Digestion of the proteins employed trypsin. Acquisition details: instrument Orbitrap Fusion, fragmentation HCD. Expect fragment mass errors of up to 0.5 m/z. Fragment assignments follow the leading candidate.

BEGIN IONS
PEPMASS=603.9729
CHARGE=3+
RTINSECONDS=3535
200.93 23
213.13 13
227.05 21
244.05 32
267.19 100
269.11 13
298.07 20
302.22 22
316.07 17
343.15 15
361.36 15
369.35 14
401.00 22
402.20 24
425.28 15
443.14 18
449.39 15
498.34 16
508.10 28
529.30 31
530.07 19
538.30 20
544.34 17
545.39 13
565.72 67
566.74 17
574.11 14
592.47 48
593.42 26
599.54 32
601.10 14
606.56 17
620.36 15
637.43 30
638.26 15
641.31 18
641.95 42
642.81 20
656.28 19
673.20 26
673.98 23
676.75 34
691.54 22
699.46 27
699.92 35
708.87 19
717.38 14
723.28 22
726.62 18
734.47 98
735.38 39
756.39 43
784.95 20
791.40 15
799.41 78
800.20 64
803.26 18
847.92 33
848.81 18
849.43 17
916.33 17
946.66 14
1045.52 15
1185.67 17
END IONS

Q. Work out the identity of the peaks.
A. [(734.47, "y6"), (799.41, "b7 or y13++"), (735.38, "y6 isotope"), (637.43, "y5"), (538.30, "b5-H2O"), (443.14, "b4"), (638.26, "y5 isotope"), (620.36, "y5-NH3"), (425.28, "b4-H2O"), (449.39, "y7++"), (361.36, "y3"), (717.38, "y6-NH3"), (213.13, "b2")]

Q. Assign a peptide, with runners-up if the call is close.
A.
1. VIETLQDNYPEFVSR (prob. 99%)

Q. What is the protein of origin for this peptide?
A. Patellin-4 (PATL4, Q94C59), residues 352 to 366; the same sequence is also encoded elsewhere (other genes: 3).

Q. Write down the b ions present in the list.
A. b2 and b4.

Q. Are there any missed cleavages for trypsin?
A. Zero.

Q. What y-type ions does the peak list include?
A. y3, y5, y6 and y7.